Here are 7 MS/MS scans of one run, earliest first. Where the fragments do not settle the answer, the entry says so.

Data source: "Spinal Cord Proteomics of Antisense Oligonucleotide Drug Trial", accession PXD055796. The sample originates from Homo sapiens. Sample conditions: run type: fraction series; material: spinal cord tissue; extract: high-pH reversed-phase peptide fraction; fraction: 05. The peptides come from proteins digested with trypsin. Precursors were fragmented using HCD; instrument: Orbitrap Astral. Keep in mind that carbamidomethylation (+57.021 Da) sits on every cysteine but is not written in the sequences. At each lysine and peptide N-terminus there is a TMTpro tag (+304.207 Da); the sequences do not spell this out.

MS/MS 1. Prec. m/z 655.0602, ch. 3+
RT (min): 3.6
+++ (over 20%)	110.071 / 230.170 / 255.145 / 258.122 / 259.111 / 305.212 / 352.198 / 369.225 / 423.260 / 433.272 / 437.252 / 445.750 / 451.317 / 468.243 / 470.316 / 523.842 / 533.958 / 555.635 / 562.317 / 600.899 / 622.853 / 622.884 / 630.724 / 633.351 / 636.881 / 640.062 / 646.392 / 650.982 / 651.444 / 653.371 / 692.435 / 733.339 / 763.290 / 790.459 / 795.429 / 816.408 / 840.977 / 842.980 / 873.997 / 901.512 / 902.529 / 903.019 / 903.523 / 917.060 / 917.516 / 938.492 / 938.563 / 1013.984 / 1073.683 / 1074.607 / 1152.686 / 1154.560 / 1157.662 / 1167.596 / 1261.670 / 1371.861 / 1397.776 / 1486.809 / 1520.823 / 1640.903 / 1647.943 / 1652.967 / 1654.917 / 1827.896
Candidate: QELNTIASKPPR at M+1
How sure: 60%
Precursor neutral mass: 1962.159 Da (M+1 peak)
Annotated peaks:
ion	m/z
y2-NH3	255.15
cleaved tag	305.21
y3-NH3	352.20
y3	369.23
b1	433.27
b2	562.32
b7	1074.61

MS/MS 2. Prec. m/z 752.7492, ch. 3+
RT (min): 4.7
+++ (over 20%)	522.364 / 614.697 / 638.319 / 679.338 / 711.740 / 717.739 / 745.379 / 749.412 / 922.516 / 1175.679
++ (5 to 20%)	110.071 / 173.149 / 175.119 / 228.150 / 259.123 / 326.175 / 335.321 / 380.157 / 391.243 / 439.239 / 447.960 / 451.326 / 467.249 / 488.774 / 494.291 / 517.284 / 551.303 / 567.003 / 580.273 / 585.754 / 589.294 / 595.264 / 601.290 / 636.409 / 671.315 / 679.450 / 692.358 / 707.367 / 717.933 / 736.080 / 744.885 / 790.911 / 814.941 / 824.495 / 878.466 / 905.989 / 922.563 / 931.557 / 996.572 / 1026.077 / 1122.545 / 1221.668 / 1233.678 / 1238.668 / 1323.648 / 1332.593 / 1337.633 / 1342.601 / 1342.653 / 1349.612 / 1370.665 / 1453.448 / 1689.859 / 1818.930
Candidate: none found
Precursor neutral mass: 2255.226 Da

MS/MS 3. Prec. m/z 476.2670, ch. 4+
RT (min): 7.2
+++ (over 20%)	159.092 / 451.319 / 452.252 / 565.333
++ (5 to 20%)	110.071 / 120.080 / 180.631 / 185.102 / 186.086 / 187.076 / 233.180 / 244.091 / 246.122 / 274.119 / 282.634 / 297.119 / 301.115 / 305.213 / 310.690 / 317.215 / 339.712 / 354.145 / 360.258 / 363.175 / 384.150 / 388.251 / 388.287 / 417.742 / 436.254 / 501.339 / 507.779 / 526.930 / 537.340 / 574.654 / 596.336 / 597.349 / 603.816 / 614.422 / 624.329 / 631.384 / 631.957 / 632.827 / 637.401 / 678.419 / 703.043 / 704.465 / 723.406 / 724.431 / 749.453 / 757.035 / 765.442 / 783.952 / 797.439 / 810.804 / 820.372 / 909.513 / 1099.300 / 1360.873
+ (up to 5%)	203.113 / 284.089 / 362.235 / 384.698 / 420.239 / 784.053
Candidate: M[Oxidation]LLADQGQSWK at M+1
How sure: 99%
Modified residues: oxidation on M1; Molecular formula: C72[13C]14H139N17[15N]4O24S; Monoisotopic mass: 1900.0374 Da; Organism: Homo sapiens; Precursor neutral mass: 1901.039 Da (M+1 peak)
Annotated peaks:
ion	m/z
W immonium	159.09
int. QG	186.09
int. DQ	244.09
int. SW-CO	246.12
int. SW	274.12
int. DQG	301.12
cleaved tag	305.21
y2-NH3++	310.69
y4-H2O++	417.74
y1	451.32
b1	452.25
b2-CH4SO	501.34
a2	537.34
b2	565.33
y8-NH3++	603.82
b3-CH4SO	614.42
y2	637.40
b3	678.42
y3	724.43
b4	749.45
y5	909.51

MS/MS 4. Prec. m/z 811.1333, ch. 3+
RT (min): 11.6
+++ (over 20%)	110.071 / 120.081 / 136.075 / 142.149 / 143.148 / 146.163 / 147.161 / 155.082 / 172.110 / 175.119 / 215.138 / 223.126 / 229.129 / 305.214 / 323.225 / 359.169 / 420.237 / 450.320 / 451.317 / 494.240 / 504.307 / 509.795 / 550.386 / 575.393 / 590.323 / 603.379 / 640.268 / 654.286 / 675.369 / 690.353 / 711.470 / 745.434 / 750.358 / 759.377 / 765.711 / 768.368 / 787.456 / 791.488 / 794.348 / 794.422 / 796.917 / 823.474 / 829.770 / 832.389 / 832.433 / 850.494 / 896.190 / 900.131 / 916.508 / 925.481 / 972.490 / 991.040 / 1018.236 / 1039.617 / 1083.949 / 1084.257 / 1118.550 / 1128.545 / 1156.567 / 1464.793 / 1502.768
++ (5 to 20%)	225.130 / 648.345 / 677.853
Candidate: AQVPTDPGHFSVLLDVK
How sure: 65%
Precursor neutral mass: 2430.378 Da
Annotated peaks:
ion	m/z
H immonium	110.07
F immonium	120.08
cleaved tag	305.21
y1	451.32
b2	504.31
y2	550.39
b3	603.38
b10++	677.85
b6	916.51
b16++	991.04

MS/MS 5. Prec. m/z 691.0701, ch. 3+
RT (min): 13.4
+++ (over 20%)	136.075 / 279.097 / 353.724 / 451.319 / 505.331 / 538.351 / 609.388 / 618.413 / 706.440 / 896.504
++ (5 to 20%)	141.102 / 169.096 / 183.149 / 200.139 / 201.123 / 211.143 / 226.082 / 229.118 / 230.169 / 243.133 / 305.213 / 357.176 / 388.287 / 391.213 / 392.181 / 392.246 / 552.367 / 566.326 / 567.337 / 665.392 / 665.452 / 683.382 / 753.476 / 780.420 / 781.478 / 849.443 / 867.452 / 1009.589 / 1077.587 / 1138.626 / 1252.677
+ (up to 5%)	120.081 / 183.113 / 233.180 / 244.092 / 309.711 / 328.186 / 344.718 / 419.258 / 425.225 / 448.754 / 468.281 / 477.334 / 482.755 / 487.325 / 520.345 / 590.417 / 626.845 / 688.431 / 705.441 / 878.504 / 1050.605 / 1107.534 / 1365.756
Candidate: SLLYDLENLPASK
How sure: 99%
Modified residues: only the fixed ones; Molecular formula: C82[13C]14H157N17[15N]4O28; Monoisotopic mass: 2070.1858 Da; Error: +1.3 ppm; Organism: Homo sapiens; Precursor neutral mass: 2070.188 Da
Annotated peaks:
ion	m/z
Y immonium	136.08
int. PA-CO	141.10
int. PA	169.10
int. LP-CO	183.15
int. DL-CO	201.12
int. LP	211.14
int. EN-H2O	226.08
int. DL	229.12
int. LE	243.13
int. EN	244.09
int. YD	279.10
cleaved tag	305.21
y4-H2O++	344.72
y4++	353.72
int. LEN	357.18
int. LYD	392.18
b1	392.25
y1	451.32
a2	477.33
b2	505.33
y2-H2O	520.35
y2	538.35
a3	590.42
y3	609.39
b3	618.41
y4-H2O	688.43
y4	706.44
a4	753.48
b4	781.48
b5	896.50
b6	1009.59
b7	1138.63
b8	1252.68
b9	1365.76

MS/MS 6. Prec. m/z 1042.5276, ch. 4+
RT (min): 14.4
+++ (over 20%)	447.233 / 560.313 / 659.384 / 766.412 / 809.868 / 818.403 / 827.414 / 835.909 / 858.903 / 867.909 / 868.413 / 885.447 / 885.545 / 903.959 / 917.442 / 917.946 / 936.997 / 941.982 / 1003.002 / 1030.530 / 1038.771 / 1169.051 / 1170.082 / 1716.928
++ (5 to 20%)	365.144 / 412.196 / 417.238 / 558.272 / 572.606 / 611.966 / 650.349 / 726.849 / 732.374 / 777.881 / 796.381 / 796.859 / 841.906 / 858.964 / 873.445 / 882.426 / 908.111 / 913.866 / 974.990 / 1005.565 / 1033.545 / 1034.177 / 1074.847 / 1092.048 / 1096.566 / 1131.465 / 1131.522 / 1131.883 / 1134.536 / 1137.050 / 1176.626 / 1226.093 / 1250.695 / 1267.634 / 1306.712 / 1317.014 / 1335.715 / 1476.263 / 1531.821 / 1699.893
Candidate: VMDM[Oxidation]LHSMGPDTVVITSSDLPSPQGSNYLIVLGSQR at M+2
How sure: 60%
Close rivals: VMDMLHSM[Oxidation]GPDTVVITSSDLPSPQGSNYLIVLGSQR at M+2, 25%
The fragments leave the site open.
Organism: Homo sapiens; Precursor neutral mass: 4166.081 Da (M+2 peak)
Annotated peaks under the best match:
ion	m/z
int. SNY	365.14
y4	447.23
y5	560.31
b3	650.35
y6	659.38
y14++	766.41
b13-H2O++	858.90
b13++	867.91
b13++ isotope	868.41
y8	885.55
b14++	917.44
b14++ isotope	917.95
b19++	1169.05
y12	1306.71
y14	1531.82

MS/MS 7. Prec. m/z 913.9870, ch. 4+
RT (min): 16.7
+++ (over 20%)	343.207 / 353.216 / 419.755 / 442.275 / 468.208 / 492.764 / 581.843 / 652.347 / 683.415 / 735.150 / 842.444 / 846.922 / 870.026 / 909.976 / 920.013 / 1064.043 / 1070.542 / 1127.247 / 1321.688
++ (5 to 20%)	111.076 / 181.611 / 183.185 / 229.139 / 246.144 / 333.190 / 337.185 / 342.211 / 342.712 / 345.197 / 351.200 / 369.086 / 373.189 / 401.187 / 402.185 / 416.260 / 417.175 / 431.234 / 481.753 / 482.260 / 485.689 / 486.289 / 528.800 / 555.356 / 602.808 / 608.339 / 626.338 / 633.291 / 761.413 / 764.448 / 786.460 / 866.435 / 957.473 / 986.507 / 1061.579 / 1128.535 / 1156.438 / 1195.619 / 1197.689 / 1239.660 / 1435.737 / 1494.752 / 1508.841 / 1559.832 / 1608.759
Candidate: HLQPGM[Oxidation]VLTVEPGIYFIDHLLDEALADPAR at M+2
How sure: 55%
Close rivals: HLQP[Oxidation]GMVLTVEPGIYFIDHLLDEALADPAR at M+2, 35%
The fragments leave the site open.
Organism: Homo sapiens; Precursor neutral mass: 3651.919 Da (M+2 peak)
Annotated peaks under the best match:
ion	m/z
b3++	342.21
b3++ isotope	342.71
y3	343.21
int. PGM[Oxidation]V	401.19
b1	442.28
b6++	492.76
b2	555.36
y12-NH3++	652.35
b3	683.42
y8	842.44
y9	957.47
y17++	986.51
y10	1070.54
y13	1435.74